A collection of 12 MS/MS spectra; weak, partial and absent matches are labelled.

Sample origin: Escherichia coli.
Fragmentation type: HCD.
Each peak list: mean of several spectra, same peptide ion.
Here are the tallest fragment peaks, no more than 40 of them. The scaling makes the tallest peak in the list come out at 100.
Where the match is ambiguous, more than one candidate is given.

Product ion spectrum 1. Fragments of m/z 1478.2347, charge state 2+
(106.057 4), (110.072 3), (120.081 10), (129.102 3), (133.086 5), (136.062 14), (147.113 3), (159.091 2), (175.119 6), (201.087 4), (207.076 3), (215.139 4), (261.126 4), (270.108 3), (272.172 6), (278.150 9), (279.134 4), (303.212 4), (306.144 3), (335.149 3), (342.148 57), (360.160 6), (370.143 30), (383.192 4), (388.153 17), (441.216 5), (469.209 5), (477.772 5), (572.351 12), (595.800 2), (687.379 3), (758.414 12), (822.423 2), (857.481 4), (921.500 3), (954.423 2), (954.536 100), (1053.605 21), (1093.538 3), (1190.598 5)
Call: C(cam)LFFPTINRENIMS(ph)VVPVADVLQGR (prob. 55%); else C(cam)LFFPT(ph)INRENIMSVVPVADVLQGR (prob. 35%)
The fragments leave the site open.
Matched peaks, taking the likeliest candidate: 120.081 (imm F) | 175.119 (y1) | 215.139 (int(TI)) | 383.192 (int(PVAD)) | 572.351 (y5) | 687.379 (y6) | 758.414 (y7) | 857.481 (y8) | 954.536 (y9) | 1053.605 (y10)

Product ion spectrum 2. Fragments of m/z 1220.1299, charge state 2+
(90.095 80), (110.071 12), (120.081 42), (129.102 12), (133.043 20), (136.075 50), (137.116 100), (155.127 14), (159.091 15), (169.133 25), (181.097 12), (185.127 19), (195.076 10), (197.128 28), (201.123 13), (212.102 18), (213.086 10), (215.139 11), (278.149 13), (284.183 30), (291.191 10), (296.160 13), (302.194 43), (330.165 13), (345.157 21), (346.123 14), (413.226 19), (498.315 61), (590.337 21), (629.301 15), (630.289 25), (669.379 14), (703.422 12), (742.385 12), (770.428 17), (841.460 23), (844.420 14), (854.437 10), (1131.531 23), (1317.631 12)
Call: FK(+8)ETDLVTIGNDAWATGNPVFK(+8) (prob. 90%)
Modifications: a heavy SILAC label on K2 and a heavy SILAC label on K22
Theoretical neutral mass: 2438.2453 Da
Cleavages seen: 10 of 21
Species: Escherichia coli
Matched peaks: 120.081 (imm F) | 137.116 (y1-H2O) | 155.127 (y1) | 159.091 (imm W) | 284.183 (b2) | 302.194 (y2) | 330.165 (int(TDL)) | 346.123 (int(ETD)) | 413.226 (b3) | 498.315 (y4) | 629.301 (b5) | 669.379 (y6) | 742.385 (b6) | 770.428 (y7) | 841.460 (b7)

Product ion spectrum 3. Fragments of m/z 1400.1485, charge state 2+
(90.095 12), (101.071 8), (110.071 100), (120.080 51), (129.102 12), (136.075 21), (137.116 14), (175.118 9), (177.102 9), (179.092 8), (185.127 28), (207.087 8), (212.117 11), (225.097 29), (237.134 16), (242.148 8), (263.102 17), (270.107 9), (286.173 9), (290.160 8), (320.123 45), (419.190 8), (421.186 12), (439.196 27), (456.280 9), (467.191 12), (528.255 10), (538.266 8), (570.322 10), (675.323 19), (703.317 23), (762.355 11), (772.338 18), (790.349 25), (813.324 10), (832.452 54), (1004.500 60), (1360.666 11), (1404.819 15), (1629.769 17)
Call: FDGFVHSIGF(deam)APGDQ(deam)LDGDYVNAVTR (prob. 55%); else FDGFVHSIGF(deam)APGDQLDGDYVN(deam)AVTR (prob. 25%); else FDGFVHSIGF(deam)APGDQLDGDYVNAVTR(cit) (prob. 10%)
The fragments leave the site open.
Species: Escherichia coli
Matched peaks, taking the likeliest candidate: 110.071 (imm H) | 120.080 (imm F) | 136.075 (imm Y) | 175.118 (y1) | 207.087 (int(HS-H2O)) | 225.097 (int(HS)) | 237.134 (int(VH)) | 263.102 (b2) | 270.107 (int(PGD)) | 320.123 (b3) | 419.190 (int(DGFV)) | 439.196 (a4) | 467.191 (b4) | 675.323 (a6) | 703.317 (b6) | 762.355 (y14^2) | 772.338 (b7-H2O) | 790.349 (b7)

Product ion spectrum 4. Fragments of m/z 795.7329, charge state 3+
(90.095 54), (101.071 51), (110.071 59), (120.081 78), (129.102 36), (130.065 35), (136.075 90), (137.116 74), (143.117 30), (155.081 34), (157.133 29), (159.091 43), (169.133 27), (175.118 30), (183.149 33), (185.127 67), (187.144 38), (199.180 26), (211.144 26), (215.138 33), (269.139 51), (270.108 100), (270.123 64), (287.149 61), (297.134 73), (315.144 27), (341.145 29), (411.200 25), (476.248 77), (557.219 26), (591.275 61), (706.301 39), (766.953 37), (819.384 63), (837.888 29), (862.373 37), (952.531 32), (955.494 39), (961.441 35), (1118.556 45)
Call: QWILGLPGDATDYK(+8)LDDQYR(+10) (prob. 90%)
Modifications: a heavy SILAC label on K14 and a heavy SILAC label on R20
Theoretical neutral mass: 2384.1767 Da
Cleavages seen: 9 of 19
Species: Escherichia coli
Matched peaks: 101.071 (a1) | 136.075 (imm Y) | 155.081 (int(PG)) | 159.091 (imm W) | 183.149 (int(LP-CO)) | 185.127 (y1) | 211.144 (int(LP)) | 270.108 (int(PGD)) | 287.149 (a2) | 297.134 (b2-H2O) | 315.144 (b2) | 341.145 (int(PGDA)) | 411.200 (b3-NH3) | 476.248 (y3) | 557.219 (int(PGDATD)) | 591.275 (y4) | 706.301 (y5) | 819.384 (y6) | 837.888 (y14^2) | 955.494 (y7) | 1118.556 (y8)

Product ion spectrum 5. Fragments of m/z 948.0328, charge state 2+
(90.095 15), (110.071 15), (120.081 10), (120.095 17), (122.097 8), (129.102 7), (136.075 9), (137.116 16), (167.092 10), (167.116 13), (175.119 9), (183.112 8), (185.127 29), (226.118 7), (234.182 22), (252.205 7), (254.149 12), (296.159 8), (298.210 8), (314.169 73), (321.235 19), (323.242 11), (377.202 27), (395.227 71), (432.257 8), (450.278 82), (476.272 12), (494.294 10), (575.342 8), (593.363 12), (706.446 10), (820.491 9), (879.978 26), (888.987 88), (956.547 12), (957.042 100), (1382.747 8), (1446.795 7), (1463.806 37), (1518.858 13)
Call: KRIDVVINQVTISDER(+10) (prob. 60%)
Matched peaks: 167.116 (y1-H2O) | 185.127 (y1) | 296.159 (y2-H2O) | 314.169 (y2) | 1382.747 (y12)

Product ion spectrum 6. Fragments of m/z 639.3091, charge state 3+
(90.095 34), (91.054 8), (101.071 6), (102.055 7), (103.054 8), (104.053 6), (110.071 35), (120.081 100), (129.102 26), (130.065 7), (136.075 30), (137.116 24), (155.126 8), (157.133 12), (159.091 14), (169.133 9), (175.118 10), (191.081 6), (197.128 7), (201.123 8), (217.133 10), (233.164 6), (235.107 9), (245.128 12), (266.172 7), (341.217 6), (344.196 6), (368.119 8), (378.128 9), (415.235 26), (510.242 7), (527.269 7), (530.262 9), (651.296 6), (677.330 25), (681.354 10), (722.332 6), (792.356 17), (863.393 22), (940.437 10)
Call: FK(+8)DHDFAAIADFDMVR(+10) (prob. 90%)
Modifications: a heavy SILAC label on K2 and a heavy SILAC label on R16
Theoretical neutral mass: 1914.9053 Da
Cleavages seen: 7 of 15
Species: Escherichia coli
Matched peaks: 104.053 (imm M) | 110.071 (imm H) | 120.081 (imm F) | 266.172 (b2-H2O) | 368.119 (int(DHD)) | 378.128 (int(DFD)) | 415.235 (y3) | 527.269 (b9^2) | 530.262 (y4) | 651.296 (b5) | 677.330 (y5) | 792.356 (y6) | 863.393 (y7) | 940.437 (b8)

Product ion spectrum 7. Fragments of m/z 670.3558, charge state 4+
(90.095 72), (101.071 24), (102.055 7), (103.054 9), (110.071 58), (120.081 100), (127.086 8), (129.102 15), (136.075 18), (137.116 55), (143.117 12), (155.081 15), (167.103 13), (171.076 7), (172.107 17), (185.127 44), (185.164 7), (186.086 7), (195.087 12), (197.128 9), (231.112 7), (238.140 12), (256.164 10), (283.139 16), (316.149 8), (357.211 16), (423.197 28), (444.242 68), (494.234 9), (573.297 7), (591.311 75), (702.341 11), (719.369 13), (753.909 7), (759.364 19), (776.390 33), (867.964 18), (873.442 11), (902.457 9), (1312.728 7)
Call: K(+8)LGLTNTTFQTVHGLDAPGQFSTAR(+10) (prob. 90%)
Modifications: a heavy SILAC label on K1 and a heavy SILAC label on R25
Theoretical neutral mass: 2677.3943 Da
Cleavages seen: 11 of 24
Species: Escherichia coli
Matched peaks: 101.071 (imm Q) | 110.071 (imm H) | 120.081 (imm F) | 127.086 (int(PG-CO)) | 155.081 (int(PG)) | 185.127 (y1) | 186.086 (int(GQ)) | 195.087 (int(HG)) | 256.164 (y2) | 283.139 (int(PGQ)) | 357.211 (y3) | 423.197 (int(HGLD)) | 444.242 (y4) | 573.297 (y5-H2O) | 591.311 (y5) | 702.341 (y6-NH3) | 719.369 (y6) | 753.909 (b14^2) | 759.364 (y7-NH3) | 776.390 (y7) | 867.964 (b16^2) | 873.442 (y8) | 1312.728 (b12)

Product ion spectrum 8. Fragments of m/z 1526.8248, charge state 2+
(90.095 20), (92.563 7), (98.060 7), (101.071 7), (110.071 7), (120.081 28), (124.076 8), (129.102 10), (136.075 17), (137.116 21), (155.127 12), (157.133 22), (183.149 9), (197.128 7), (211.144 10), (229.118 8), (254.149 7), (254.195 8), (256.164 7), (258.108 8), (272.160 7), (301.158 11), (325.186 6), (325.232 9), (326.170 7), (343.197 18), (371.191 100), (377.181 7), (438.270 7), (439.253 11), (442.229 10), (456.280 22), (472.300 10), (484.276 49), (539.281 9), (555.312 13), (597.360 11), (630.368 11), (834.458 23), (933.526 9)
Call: ALDAIIASVTESLK(+8)EGDDVALVGFGTFAVK(+8) (prob. 90%)
Modifications: a heavy SILAC label on K14 and a heavy SILAC label on K30
Theoretical neutral mass: 3051.6351 Da
Cleavages seen: 10 of 29
Species: Escherichia coli
Matched peaks: 120.081 (imm F) | 137.116 (y1-H2O) | 155.127 (y1) | 157.133 (a2) | 229.118 (int(LD)) | 254.195 (y2) | 272.160 (a3) | 325.232 (y3) | 343.197 (a4) | 371.191 (b4) | 377.181 (int(GTFA)) | 456.280 (a5) | 472.300 (y4) | 484.276 (b5) | 597.360 (b6) | 630.368 (y6) | 834.458 (y8) | 933.526 (y9)

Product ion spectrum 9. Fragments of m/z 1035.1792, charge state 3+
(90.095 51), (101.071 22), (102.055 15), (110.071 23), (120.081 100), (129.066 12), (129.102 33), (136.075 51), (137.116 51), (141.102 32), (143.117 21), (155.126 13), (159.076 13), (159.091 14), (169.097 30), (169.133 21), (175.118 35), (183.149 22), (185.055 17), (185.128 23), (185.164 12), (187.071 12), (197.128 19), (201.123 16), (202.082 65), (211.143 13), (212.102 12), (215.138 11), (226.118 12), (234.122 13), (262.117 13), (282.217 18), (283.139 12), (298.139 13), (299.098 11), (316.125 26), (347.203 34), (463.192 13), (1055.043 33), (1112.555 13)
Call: NSNFFGLVDGLNFAVQYLGK(cm)NERDTAR (prob. 60%)
Matched peaks: 101.071 (imm Q) | 102.055 (imm E) | 120.081 (imm F) | 136.075 (imm Y) | 175.118 (y1) | 185.055 (b2-NH3) | 202.082 (b2) | 299.098 (b3-NH3) | 316.125 (b3) | 347.203 (y3) | 463.192 (b4)

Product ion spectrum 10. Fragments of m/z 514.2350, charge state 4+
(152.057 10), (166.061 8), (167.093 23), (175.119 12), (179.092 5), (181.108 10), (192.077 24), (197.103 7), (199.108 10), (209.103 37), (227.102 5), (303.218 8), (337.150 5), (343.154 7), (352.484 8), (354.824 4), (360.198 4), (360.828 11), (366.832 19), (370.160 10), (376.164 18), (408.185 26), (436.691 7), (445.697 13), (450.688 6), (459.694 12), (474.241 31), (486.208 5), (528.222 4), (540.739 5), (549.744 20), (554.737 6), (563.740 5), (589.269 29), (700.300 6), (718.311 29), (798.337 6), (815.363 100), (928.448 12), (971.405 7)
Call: AHSHSHT(cam)SSHLPEDNNAR (prob. 90%)
Modifications: carbamidomethylation on T7
Theoretical neutral mass: 2052.9110 Da
Cleavages seen: 8 of 17
Species: Escherichia coli
Matched peaks: 175.119 (y1) | 181.108 (a2) | 199.108 (int(PE-CO)) | 209.103 (b2) | 227.102 (int(PE)) | 360.198 (y3) | 376.164 (b10^3) | 408.185 (b7^2) | 474.241 (y4) | 486.208 (b9-H2O^2) | 554.737 (b10-H2O^2) | 563.740 (b10^2) | 589.269 (y5) | 700.300 (y6-H2O) | 718.311 (y6) | 798.337 (y7-NH3) | 928.448 (y8) | 971.405 (b9-H2O)

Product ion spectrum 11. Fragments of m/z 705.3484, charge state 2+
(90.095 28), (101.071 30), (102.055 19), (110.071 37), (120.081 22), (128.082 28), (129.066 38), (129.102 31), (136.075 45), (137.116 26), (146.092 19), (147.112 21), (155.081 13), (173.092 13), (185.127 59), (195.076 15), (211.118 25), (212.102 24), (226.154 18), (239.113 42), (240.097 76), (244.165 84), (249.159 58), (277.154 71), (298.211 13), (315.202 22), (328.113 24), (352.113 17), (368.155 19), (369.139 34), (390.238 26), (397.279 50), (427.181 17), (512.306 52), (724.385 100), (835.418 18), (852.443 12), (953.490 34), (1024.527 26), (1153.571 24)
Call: QQEATQPDDVIR(+10) (prob. 99%)
Modifications: a heavy SILAC label on R12
Theoretical neutral mass: 1408.6822 Da
Cleavages seen: 9 of 11
Species: Escherichia coli
Matched peaks: 101.071 (a1) | 102.055 (imm E) | 155.081 (int(AT-H2O)) | 173.092 (int(AT)) | 185.127 (y1) | 239.113 (b2-H2O) | 240.097 (b2-NH3) | 298.211 (y2) | 328.113 (int(PDD)) | 368.155 (b3-H2O) | 369.139 (b3-NH3) | 397.279 (y3) | 427.181 (int(PDDV)) | 512.306 (y4) | 724.385 (y6) | 835.418 (y7-NH3) | 852.443 (y7) | 953.490 (y8) | 1024.527 (y9) | 1153.571 (y10)

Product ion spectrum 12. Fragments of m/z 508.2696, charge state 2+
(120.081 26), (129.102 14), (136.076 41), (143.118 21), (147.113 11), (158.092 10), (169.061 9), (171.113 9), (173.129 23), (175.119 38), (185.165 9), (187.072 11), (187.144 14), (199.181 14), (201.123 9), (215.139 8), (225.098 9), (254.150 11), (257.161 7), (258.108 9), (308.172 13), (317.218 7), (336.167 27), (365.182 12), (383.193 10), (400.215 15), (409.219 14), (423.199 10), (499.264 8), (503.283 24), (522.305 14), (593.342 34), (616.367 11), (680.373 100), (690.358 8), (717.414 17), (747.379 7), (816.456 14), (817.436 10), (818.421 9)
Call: (fo)-GLHSAFTVR (prob. 99%)
Modifications: formylation on the N-terminus
Theoretical neutral mass: 1014.5247 Da
Cleavages seen: 5 of 8
Species: Escherichia coli
Matched peaks: 120.081 (imm F) | 158.092 (y1-NH3) | 171.113 (a2) | 173.129 (int(TV-CO)) | 175.119 (y1) | 201.123 (int(TV)) | 225.098 (int(HS)) | 257.161 (y2-NH3) | 308.172 (a3) | 336.167 (b3) | 400.215 (y7-H2O^2) | 409.219 (y7^2) | 423.199 (b4) | 499.264 (precursor-H2O^2) | 522.305 (y4) | 593.342 (y5) | 680.373 (y6) | 817.436 (y7)